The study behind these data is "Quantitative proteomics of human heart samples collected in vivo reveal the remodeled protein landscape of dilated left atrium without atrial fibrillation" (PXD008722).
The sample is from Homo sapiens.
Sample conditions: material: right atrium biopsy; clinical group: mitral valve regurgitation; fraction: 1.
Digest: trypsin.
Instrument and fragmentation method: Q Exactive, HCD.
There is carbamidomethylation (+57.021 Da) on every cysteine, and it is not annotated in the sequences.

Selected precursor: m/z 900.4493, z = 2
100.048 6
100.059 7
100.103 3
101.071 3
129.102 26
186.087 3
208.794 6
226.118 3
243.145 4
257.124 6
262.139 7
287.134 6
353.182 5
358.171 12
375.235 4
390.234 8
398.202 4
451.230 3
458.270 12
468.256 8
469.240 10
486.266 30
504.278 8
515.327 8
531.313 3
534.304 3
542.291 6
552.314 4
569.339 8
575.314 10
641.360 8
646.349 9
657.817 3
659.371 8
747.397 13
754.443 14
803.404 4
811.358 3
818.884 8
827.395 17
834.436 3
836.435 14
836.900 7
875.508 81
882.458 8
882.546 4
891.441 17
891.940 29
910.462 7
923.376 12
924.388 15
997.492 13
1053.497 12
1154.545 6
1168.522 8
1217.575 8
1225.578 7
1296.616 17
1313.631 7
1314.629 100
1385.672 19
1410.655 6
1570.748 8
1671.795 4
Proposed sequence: KTGQAPGYSYTAANKN(deam)K
Confidence in the match: confident, 98%
Calculated mass: 1798.8850 Da; Precursor error: -0.5 ppm; Bond coverage: 14 of 16; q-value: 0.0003; Taxon: Homo sapiens; Stretches of unproven order: G3-Q4, G7-Y8
Fragment ions:
  101.07 immonium Q
  129.10 y1-H2O
  186.09 internal GQ
  226.12 internal APG
  243.15 internal NK
  257.12 internal GQA
  262.14 y2
  287.13 internal TGQ
  358.17 internal NKN(deam)
  390.23 y3
  398.20 b4-NH3
  458.27 a5
  468.26 b5-H2O
  469.24 b5-NH3
  486.27 b5
  504.28 y4
  575.31 y5
  646.35 y6
  657.82 y12 2+
  747.40 y7
  803.40 b8
  818.88 b16-NH3 2+
  827.40 b16 2+
  891.44 precursor-H2O 2+
  891.94 precursor-NH3 2+
  910.46 y8
  997.49 y9
  1053.50 b10
  1154.55 b11
  1217.58 y11
  1225.58 b12
  1296.62 b13
  1314.63 y12
  1385.67 y13
  1410.66 b14
  1570.75 y15
  1671.80 y16